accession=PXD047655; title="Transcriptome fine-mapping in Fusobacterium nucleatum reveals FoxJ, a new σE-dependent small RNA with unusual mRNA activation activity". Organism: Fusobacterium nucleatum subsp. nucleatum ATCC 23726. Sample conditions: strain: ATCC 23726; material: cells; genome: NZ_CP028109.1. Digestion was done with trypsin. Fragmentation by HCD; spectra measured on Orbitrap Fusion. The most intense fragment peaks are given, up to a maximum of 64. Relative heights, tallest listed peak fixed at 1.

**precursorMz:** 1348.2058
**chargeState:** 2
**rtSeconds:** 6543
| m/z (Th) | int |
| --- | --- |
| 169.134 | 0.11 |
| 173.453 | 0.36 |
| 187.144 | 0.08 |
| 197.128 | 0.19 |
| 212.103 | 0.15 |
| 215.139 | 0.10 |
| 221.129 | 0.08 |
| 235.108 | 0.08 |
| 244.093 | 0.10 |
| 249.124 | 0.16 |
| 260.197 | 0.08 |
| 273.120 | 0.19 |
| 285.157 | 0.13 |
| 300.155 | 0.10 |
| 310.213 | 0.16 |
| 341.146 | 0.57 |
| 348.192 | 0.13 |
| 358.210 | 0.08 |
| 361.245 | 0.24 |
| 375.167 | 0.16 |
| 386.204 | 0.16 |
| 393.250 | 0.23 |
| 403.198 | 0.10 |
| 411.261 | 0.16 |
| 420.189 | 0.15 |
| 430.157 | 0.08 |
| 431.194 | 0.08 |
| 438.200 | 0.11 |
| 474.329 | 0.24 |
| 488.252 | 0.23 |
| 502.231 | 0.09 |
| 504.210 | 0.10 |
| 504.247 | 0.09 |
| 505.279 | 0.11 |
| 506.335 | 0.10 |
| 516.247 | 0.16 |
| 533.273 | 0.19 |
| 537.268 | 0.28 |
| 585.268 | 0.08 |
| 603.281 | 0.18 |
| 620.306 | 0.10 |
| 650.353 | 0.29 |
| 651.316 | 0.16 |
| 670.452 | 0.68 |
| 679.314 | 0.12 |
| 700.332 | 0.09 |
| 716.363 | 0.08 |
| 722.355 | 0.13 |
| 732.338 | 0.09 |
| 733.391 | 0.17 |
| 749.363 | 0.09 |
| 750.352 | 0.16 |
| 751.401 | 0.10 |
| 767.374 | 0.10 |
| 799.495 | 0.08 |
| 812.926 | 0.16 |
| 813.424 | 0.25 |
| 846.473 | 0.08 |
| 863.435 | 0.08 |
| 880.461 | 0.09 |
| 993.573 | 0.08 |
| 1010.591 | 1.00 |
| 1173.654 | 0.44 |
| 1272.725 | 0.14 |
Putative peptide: FTGNLYAIQDGEIVYPNEPVITIK isolated at M+1
Posterior probability: 0.90
Lower-ranked matches: none found
Chemical formula: C125H192N28O38; Explained intensity: 72%; Backbone bonds with an ion: 13 of 23; Measured neutral mass: 2694.397 Da (M+1 peak)
Peaks accounted for: int(PV-CO) (169.134), int(IT-CO) (187.144), int(PV) (197.128), int(PN) (212.103), int(IT) (215.139), a2 (221.129), int(YA) (235.108), int(QD) (244.093), b2 (249.124), y2 (260.197), int(TGN) (273.120), int(GNL) (285.157), int(GEI) (300.155), int(PVI) (310.213), int(PNE) (341.146), int(LYA) (348.192), y3 (361.245), int(YPN) (375.167), int(TGNL) (386.204), int(PVIT) (411.261), b4 (420.189), int(QDGE) (430.157), int(PNEP) (438.200), y4 (474.329), int(YPNE) (504.210), a5 (505.279), b5-NH3 (516.247), b5 (533.273), int(PNEPV) (537.268), int(PNEPVI) (650.353), y6 (670.452), b6-NH3 (679.314), b7-H2O (749.363), b7-NH3 (750.352), b7 (767.374), y7 (799.495), b8-NH3 (863.435), b8 (880.461), y9-NH3 (993.573), y9 (1010.591), y10 (1173.654), y11 (1272.725)